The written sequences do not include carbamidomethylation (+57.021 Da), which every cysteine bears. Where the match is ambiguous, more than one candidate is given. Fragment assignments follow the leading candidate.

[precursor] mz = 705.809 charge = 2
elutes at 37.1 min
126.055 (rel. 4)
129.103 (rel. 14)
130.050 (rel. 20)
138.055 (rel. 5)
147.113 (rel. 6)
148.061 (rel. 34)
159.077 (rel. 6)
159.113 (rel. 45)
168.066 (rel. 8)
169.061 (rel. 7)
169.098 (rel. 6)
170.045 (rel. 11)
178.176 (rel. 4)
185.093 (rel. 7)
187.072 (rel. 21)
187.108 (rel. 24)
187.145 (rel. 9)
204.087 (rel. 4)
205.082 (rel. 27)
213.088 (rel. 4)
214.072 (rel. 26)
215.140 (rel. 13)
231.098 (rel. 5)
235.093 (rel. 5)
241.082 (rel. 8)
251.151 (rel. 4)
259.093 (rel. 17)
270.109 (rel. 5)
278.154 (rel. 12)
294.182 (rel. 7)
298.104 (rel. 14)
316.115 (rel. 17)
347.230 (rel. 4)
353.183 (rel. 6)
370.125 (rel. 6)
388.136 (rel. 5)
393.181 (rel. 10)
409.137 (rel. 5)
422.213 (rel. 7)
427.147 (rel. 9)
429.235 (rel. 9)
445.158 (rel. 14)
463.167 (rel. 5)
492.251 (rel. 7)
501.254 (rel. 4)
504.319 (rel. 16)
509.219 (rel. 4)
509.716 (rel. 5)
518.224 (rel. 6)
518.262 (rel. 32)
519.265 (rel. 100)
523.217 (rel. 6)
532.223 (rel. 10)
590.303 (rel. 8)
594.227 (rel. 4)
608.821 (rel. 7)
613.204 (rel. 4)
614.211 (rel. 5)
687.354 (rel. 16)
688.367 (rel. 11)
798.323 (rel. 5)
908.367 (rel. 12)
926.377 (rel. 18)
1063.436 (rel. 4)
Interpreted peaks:
y2	235.093
b2	187.072
b7	798.323
b8	926.377
b9	1063.436
b9++	532.223
b2-H2O	169.061
b6-H2O	594.227
b8-H2O	908.367
b9-H2O++	523.217
a2	159.077
Leading candidate: EGSSHNWQHITD [0.75]
Observed mass: 1409.603 Da

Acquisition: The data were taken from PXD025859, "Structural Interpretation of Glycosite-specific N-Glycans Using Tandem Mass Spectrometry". Sample conditions: organism: Mus musculus; material: brain; treatment: sialidase. Digestion was done with trypsin. Tandem mass spectra were obtained on Orbitrap Fusion Lumos by means of HCD fragmentation.